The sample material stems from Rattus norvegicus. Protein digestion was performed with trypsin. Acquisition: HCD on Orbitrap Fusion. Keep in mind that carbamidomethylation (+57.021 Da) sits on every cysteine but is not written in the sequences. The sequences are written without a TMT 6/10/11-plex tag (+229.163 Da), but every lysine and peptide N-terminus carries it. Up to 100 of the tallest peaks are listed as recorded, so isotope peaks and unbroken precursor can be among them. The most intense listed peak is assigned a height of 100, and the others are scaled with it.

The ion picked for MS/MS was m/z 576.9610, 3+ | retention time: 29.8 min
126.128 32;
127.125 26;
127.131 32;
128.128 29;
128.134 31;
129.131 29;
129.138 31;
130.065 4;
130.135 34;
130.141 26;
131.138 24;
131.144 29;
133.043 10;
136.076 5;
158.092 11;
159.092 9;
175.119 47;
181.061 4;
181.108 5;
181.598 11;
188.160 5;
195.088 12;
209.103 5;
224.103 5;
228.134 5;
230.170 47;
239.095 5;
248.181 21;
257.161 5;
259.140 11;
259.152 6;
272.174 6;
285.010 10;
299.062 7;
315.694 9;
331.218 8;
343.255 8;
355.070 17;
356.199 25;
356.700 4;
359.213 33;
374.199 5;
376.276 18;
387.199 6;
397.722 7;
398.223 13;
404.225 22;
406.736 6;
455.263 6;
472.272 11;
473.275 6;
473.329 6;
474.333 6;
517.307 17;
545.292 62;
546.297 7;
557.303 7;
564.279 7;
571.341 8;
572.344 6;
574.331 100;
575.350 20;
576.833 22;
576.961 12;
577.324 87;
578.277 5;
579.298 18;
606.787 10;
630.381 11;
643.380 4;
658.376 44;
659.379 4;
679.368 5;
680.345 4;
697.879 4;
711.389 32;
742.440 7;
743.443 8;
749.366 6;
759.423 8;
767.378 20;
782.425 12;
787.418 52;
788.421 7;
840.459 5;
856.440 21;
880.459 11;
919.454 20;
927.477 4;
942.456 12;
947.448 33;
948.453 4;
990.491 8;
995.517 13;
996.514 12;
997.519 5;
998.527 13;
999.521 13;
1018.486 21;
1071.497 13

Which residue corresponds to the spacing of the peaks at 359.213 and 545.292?
The residue mass of tryptophan (W) is 186.079, which matches the gap of 186.079.

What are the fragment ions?
175.119 y1 | 404.225 y4 | 517.307 y5 | 574.331 y6 | 711.389 y7 | 356.199 y7++ | 782.425 y8 | 942.456 y9 | 1071.497 y10 | 359.213 b1 | 545.292 b2 | 658.376 b3 | 787.418 b4 | 947.448 b5 | 1018.486 b6 | 606.787 b8++ | 158.092 y1-NH3 | 259.140 y2-NH3 | 387.199 y4-NH3 | 557.303 y6-NH3 | 331.218 a1 | 630.381 a3 | 759.423 a4 | 919.454 a5 | 990.491 a6 | 576.961 parent+++ | 181.108 int. AH-CO | 195.088 int. HG | 209.103 int. AH | 228.134 int. GIG | 133.043 imm(C(cam)) | 159.092 imm(W) | 230.170 tag ion | 126.128 reporter ion | 127.125 reporter ion | 127.131 reporter ion | 128.128 reporter ion | 128.134 reporter ion | 129.131 reporter ion | 129.138 reporter ion | 130.135 reporter ion | 130.141 reporter ion | 131.138 reporter ion | 131.144 reporter ion | 356.700 y7++ 13C | 546.297 b2 13C | 659.379 b3 13C | 788.421 b4 13C | 948.453 b5 13C

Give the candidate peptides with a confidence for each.
EWIECAHGIGATR (confident)
Probably mixed in: SFDTSLVR, 2+, precursor 577.32. Ions: 575.350 y5 | 579.298 b3 | 680.345 b4 | 767.378 b5 | 880.459 b6